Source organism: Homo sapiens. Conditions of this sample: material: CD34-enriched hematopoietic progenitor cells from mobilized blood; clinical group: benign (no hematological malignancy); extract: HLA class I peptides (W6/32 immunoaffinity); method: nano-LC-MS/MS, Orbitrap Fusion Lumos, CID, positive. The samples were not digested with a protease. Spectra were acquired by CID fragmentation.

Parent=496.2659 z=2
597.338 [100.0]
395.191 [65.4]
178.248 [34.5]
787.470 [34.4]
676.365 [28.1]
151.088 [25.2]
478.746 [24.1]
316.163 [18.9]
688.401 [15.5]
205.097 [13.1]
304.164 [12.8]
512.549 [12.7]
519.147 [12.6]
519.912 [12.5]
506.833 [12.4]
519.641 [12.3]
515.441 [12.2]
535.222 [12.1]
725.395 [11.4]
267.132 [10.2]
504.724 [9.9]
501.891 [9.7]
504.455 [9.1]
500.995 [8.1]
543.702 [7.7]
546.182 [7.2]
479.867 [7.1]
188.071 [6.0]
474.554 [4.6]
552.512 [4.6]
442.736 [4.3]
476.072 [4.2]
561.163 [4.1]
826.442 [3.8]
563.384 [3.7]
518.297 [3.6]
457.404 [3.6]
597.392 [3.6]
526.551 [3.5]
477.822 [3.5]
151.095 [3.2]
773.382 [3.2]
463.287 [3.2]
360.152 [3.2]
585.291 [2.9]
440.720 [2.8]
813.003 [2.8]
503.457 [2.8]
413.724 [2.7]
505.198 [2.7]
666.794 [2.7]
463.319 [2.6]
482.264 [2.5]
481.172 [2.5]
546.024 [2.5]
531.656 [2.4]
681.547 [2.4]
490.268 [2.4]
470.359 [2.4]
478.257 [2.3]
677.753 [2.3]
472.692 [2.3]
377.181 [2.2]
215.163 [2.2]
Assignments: y2 +TF 267.132; y3 +Q 395.191; y6 +PAI 676.365; b3 +PFA 316.163; b6 +PAI 597.338; b7 +Q 725.395; b8 +T 826.442; y3-18 377.181; y4-18 490.268
Top candidate: PFAPAIQTF, confident
Formula: C49H70N10O12 | Error: -0.2 ppm | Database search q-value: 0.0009 | Species: Homo sapiens | Measured neutral mass: 990.517 Da | Order not shown by the fragments: P1-A3, P4-I6